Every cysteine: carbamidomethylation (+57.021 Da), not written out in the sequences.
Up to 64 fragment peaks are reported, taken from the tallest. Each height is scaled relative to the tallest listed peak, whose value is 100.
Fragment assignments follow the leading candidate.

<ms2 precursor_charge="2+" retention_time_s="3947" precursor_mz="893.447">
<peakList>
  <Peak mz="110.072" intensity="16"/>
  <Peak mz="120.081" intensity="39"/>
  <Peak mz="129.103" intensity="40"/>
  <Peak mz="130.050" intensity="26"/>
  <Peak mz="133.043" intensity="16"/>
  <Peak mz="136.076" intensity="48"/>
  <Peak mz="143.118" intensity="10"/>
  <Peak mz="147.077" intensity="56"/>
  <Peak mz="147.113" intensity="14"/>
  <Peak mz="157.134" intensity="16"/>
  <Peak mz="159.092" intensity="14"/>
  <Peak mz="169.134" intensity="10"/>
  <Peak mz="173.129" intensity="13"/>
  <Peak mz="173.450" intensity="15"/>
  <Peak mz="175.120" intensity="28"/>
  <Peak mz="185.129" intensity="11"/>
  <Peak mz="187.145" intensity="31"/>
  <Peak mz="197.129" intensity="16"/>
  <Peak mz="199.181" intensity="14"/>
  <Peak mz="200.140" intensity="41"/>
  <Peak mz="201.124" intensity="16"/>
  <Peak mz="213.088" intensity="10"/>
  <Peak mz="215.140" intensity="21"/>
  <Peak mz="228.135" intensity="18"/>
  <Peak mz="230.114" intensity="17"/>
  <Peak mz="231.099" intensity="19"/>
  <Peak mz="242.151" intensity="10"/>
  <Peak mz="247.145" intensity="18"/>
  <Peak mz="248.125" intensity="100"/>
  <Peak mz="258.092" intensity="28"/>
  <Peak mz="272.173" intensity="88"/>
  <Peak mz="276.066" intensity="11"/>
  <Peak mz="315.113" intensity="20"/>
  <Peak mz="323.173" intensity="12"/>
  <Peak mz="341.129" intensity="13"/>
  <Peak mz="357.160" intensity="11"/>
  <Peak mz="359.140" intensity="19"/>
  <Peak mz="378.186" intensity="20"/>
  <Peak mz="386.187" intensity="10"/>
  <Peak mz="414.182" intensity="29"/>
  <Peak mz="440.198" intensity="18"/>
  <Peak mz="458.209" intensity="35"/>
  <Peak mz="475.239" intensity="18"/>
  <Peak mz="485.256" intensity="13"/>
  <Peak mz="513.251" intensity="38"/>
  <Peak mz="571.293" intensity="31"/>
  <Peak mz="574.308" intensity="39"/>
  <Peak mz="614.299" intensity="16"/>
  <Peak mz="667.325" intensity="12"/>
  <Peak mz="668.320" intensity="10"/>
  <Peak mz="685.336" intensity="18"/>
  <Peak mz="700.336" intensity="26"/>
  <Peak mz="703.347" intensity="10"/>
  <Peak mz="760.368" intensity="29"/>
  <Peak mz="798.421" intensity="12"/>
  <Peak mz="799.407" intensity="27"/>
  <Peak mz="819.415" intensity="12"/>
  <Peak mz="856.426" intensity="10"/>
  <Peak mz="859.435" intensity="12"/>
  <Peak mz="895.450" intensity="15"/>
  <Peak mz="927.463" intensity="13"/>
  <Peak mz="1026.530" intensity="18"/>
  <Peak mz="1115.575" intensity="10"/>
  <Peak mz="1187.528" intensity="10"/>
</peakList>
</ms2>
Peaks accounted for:
m/z 147.08: y1
m/z 248.13: y2
m/z 703.35: y6
m/z 760.37: y7
m/z 859.44: y8
m/z 228.14: b2
m/z 685.34: b6
m/z 798.42: b7
m/z 927.46: b8
m/z 1026.53: b9
m/z 130.05: y1-NH3
m/z 230.11: y2-H2O
m/z 231.10: y2-NH3
m/z 667.33: b6-H2O
m/z 200.14: a2
m/z 315.11: internal GPC
m/z 341.13: internal PCT-H2O
m/z 357.16: internal PCV
m/z 359.14: internal PCT
m/z 414.18: internal VGPC
m/z 458.21: internal PCTV
m/z 571.29: internal PCTVI
m/z 700.34: internal PCTVIE
m/z 133.04: C(cam) immonium
Proposed peptide: NIPCTVIEVGPCVVTQ
Match probability: 75%
Other candidates: NLPCTVIEVGPCVVTQ [20%]
These differ only by I and L, which have the same mass.
Neutral mass: 1784.879 Da

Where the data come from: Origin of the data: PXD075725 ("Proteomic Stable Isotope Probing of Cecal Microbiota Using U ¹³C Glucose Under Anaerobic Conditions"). Sample details: organism: mouse cecal microbiota; treatment: 100% U-13C glucose labelling; medium: deoxygenated M9 medium with 0.3 g/L sodium thioglycolate; setting: anaerobic incubation. The protease here was trypsin. For these measurements the instrument was Orbitrap Fusion Lumos and fragmentation was done by HCD.